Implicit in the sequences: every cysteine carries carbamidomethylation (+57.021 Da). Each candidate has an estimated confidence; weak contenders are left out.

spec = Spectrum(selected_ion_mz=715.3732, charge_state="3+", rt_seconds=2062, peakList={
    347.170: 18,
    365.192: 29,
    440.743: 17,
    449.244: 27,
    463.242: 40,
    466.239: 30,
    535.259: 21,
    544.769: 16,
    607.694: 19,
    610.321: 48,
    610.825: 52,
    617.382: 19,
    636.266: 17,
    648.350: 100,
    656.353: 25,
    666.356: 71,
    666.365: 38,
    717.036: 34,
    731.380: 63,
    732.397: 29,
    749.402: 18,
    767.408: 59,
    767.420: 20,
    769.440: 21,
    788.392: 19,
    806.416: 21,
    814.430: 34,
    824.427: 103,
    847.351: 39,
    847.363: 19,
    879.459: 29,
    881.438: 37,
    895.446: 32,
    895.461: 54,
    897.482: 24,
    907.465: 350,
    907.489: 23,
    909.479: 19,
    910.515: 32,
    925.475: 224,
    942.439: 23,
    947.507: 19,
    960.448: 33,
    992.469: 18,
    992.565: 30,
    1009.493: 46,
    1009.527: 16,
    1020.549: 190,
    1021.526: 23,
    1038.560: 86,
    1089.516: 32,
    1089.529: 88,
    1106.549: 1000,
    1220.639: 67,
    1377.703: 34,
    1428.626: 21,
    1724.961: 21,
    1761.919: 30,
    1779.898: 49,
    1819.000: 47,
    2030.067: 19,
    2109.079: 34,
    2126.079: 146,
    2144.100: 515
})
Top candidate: unassigned

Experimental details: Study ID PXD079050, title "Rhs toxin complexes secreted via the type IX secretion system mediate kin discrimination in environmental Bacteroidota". The sample under study is from Chryseobacterium nematophagum. Peptides were produced with trypsin as the protease. Source instrument: timsTOF HT.